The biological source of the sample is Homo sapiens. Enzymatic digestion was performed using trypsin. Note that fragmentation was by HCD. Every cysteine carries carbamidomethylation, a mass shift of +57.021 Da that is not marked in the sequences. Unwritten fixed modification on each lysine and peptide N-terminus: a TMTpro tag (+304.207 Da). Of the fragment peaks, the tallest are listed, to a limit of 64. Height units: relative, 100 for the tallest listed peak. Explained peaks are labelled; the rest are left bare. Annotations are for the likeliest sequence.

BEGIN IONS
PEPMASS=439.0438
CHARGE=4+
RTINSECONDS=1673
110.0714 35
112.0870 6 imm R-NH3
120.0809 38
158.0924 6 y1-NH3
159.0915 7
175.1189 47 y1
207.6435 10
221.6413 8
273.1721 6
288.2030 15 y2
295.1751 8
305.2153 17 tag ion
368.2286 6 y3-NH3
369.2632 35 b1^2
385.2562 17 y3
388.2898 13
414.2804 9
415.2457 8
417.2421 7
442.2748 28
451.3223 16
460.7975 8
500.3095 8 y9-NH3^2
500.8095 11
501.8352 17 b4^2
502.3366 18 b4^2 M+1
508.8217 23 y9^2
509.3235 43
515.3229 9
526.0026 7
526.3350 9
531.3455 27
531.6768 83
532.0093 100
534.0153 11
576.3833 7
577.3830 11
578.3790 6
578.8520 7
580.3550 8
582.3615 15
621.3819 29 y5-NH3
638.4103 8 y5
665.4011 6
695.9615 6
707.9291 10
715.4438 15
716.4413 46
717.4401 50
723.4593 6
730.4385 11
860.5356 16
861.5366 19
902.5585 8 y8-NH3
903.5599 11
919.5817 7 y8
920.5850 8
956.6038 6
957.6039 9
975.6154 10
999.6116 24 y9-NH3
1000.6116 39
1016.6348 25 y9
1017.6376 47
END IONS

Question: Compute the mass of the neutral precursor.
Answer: 1752.146 Da [(m/z − 1.00728) × 4].

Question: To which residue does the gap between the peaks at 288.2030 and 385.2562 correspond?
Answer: Difference 97.0532, in line with proline (P) (residue mass 97.0528).

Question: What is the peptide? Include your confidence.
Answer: KPPALPRPIR, 99%

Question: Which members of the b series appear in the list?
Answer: b1 and b4.

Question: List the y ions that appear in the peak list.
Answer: y1, y2, y3, y5, y8 and y9.